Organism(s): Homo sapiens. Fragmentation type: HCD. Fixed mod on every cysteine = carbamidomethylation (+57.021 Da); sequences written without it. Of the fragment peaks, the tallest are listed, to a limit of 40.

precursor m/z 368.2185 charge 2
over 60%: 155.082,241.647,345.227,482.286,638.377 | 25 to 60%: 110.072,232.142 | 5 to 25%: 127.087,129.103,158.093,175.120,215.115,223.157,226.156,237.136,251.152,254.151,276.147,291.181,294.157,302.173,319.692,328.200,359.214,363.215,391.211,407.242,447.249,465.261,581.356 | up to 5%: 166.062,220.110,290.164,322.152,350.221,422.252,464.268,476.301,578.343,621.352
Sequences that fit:
1. PGVHLGR: 99%
Modified residues: none; Chemical formula: C32H54N12O8; Calculated monoisotopic mass: 734.4188 Da; Explained intensity: 92%; Backbone bonds with an ion: 6 of 6; Source protein: Phosphatidylinositol 4-phosphate 5-kinase type-1 alpha (PIP5K1A, Q99755); Neutral mass: 734.422 Da; Stretches of unproven order: none
Fragment assignments: 110.072 (immonium H), 127.087 (a2), 155.082 (b2), 158.093 (y1-NH3), 175.120 (y1), 215.115 (y2-NH3), 223.157 (int(HL-CO)), 226.156 (a3), 232.142 (y2), 237.136 (int(VH)), 241.647 (y4^2), 251.152 (int(HL)), 254.151 (b3), 291.181 (y5^2), 294.157 (int(GVH)), 319.692 (y6^2), 328.200 (y3-NH3), 345.227 (y3), 350.221 (int(VHL)), 359.214 (prec-H2O^2), 363.215 (a4), 391.211 (b4), 407.242 (int(GVHL)), 465.261 (y4-NH3), 482.286 (y4), 581.356 (y5), 621.352 (y6-NH3), 638.377 (y6)